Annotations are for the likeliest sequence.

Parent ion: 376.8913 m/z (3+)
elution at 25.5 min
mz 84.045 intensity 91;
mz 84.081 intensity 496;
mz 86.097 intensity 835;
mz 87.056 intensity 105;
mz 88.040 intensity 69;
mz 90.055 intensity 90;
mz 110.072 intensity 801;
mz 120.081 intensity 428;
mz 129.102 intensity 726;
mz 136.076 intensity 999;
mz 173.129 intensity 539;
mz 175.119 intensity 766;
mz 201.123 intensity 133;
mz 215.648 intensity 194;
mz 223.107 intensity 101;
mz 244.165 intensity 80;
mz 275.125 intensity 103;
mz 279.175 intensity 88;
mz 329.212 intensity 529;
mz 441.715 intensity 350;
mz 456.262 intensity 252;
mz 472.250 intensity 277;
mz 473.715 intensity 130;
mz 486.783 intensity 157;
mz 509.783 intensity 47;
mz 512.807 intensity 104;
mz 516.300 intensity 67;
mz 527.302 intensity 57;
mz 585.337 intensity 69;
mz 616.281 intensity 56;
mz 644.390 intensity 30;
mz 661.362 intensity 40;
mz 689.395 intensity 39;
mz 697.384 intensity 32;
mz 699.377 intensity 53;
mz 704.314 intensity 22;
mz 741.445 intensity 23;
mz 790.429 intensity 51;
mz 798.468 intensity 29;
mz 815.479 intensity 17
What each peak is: y1 +R = 175.119; y3++ +VR = 215.648; y5++ +LN = 329.212; b2 +SL = 201.123; b4 +RD = 472.250; b5 +L = 585.337; b6 +N = 699.377; y4-NH3 = 527.302; y7-NH3++ = 456.262; y8-NH3++ = 512.807; a2 = 173.129; immonium L/I = 86.097; immonium N = 87.056; immonium D = 88.040
Candidate: SLRDLNVRR - 0.99
PTMs: none
Chemical formula: C46H85N19O14
Cleavages seen: 5 of 8
Precursor neutral mass: 1127.652 Da
Residues the ladder does not order: S1-L2, R3-D4, V7-R8

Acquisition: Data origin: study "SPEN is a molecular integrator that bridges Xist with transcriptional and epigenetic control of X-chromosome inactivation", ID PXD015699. This one is from Mus musculus. Sample details: material: nuclear extract; extract: GFP-trap immunoprecipitate. Cleavage enzyme: trypsin. The measurements used Q Exactive HF-X as the mass spectrometer and HCD for fragmentation.